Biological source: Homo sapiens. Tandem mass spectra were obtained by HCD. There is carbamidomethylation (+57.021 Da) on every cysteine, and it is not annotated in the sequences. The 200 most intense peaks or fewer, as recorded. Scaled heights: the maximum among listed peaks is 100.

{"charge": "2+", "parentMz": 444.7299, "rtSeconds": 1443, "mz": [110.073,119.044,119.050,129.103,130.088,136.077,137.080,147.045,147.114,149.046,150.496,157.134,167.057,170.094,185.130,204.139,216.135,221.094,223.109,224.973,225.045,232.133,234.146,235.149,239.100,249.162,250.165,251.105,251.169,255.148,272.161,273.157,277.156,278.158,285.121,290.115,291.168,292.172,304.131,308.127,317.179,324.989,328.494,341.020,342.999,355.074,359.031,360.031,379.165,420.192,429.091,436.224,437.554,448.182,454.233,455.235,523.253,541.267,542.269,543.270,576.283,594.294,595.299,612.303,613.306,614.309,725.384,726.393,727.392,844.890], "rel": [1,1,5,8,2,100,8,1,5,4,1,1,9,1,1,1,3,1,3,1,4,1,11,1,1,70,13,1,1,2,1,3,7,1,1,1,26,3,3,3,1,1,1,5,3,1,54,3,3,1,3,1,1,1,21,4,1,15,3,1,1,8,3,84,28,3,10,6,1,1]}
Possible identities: {"YIASYGSK": 0.99}
Mods: none | Formula: C41H61N9O13 | Bonds covered: 7 of 7 | Measured neutral mass: 887.445 Da
Fragment matches: 147.114 = y1+, 234.146 = y2+, 291.168 = y3+, 454.233 = y4+, 541.267 = y5+, 612.303 = y6+, 725.384 = y7+, 277.156 = b2+, 129.103 = y1-H2O+, 130.088 = y1-NH3+, 216.135 = y2-H2O+, 273.157 = y3-H2O+, 436.224 = y4-H2O+, 523.253 = y5-H2O+, 594.294 = y6-H2O+, 249.162 = a2+, 157.134 = int. IA-CO, 185.130 = int. IA, 221.094 = int. YG, 223.109 = int. SY-CO, 251.105 = int. SY, 272.161 = int. IAS, 290.115 = int. SYG-H2O, 308.127 = int. SYG, 379.165 = int. ASYG, 136.077 = imm(Y), 137.080 = imm(Y) isotope, 235.149 = y2+ isotope, 250.165 = a2+ isotope, 251.169 = a2+ 2nd isotope, 278.158 = b2+ isotope, 292.172 = y3+ isotope, 455.235 = y4+ isotope, 542.269 = y5+ isotope, 543.270 = y5+ 2nd isotope, 595.299 = y6-H2O+ isotope, 613.306 = y6+ isotope, 614.309 = y6+ 2nd isotope, 726.393 = y7+ isotope, 727.392 = y7+ 2nd isotope